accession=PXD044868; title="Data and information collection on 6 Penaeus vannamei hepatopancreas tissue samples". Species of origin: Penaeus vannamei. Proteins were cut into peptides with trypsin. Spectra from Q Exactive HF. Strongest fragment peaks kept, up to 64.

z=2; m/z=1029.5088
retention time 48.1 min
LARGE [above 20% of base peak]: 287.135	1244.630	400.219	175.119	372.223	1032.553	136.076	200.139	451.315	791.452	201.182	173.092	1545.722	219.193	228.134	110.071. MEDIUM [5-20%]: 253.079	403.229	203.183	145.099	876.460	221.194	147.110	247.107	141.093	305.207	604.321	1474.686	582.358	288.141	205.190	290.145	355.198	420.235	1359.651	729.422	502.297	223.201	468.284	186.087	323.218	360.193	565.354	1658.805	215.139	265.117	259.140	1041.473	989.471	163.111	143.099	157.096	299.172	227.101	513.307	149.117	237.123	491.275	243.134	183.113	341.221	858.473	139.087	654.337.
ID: TANIIADDPDGVTC(+57.02)LVIDR
Chance of being right: 99%
Modified residues: carbamidomethylation on C14 | Formula: C86H144N24O32S | Theoretical neutral mass: 2057.0099 Da | Precursor mass error: -3.3 ppm | Cleavages seen: 13 of 18 | Source protein: cGMP-dependent protein kinase (C7M84_011599, A0A3R7Q707) | Residues: 450-468 | Order not shown by the fragments: T1-A2, P9-D10, G11-V12, T13-L15
Matched peaks: 145.10 (a2+), 157.10 (internal-GV), 173.09 (b2+), 175.12 (y1+), 186.09 (internal-AN), 200.14 (internal-NI-CO), 228.13 (internal-NI), 259.14 (a3+), 287.14 (b3+), 290.15 (y2+), 299.17 (internal-ANI), 341.22 (internal-NII), 372.22 (a4+), 400.22 (b4+), 403.23 (y3+), 502.30 (y4+), 513.31 (b5+), 876.46 (y7+), 1032.55 (y9+), 1244.63 (y11+), 1359.65 (y12+), 1474.69 (y13+), 1545.72 (y14+), 1658.81 (y15+)